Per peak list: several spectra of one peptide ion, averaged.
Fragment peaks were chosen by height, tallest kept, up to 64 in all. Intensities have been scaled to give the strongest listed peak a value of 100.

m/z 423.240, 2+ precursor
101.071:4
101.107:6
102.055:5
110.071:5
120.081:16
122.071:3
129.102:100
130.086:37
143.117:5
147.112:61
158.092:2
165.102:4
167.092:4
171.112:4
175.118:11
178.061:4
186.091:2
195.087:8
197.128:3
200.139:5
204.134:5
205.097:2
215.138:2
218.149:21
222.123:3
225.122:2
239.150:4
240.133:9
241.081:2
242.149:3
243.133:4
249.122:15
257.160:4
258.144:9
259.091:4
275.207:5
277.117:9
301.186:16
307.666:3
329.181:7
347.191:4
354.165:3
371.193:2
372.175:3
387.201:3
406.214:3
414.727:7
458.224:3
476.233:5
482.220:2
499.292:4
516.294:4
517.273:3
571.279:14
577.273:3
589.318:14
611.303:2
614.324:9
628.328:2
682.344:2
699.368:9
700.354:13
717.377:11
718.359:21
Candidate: KQLEEAK (99%)
Calculated mass: 844.4654 Da; Share of listed intensity explained: 61%; Backbone bonds with an ion: 6 of 6; Protein match: RNA chaperone ProQ (proQ, P45577); Residues: 101-107; Organism: Escherichia coli; Order not fixed by the main ion series: none
Ion assignments:
101.071:4 <Q immonium>
101.107:6 <a1>
102.055:5 <E immonium>
110.071:5 <none>
120.081:16 <none>
122.071:3 <none>
129.102:100 <y1-H2O>
130.086:37 <y1-NH3>
143.117:5 <none>
147.112:61 <y1>
158.092:2 <none>
165.102:4 <none>
167.092:4 <none>
171.112:4 <none>
175.118:11 <none>
178.061:4 <none>
186.091:2 <none>
195.087:8 <none>
197.128:3 <none>
200.139:5 <y2-H2O>
204.134:5 <none>
205.097:2 <none>
215.138:2 <none>
218.149:21 <y2>
222.123:3 <none>
225.122:2 <none>
239.150:4 <b2-H2O>
240.133:9 <b2-NH3>
241.081:2 <none>
242.149:3 <none>
243.133:4 <none>
249.122:15 <none>
257.160:4 <b2>
258.144:9 <none>
259.091:4 <none>
275.207:5 <none>
277.117:9 <none>
301.186:16 <none>
307.666:3 <none>
329.181:7 <y3-H2O>
347.191:4 <y3>
354.165:3 <internal-LEE-H2O>
371.193:2 <internal-QLE>
372.175:3 <internal-LEE>
387.201:3 <none>
406.214:3 <none>
414.727:7 <prec-NH3 2+>
458.224:3 <y4-H2O>
476.233:5 <y4>
482.220:2 <none>
499.292:4 <none>
516.294:4 <none>
517.273:3 <none>
571.279:14 <none>
577.273:3 <none>
589.318:14 <y5>
611.303:2 <b5-NH3>
614.324:9 <none>
628.328:2 <b5>
682.344:2 <b6-NH3>
699.368:9 <b6>
700.354:13 <y6-NH3>
717.377:11 <y6>
718.359:21 <none>

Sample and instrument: Sample organism: Escherichia coli. Spectra were acquired by HCD fragmentation.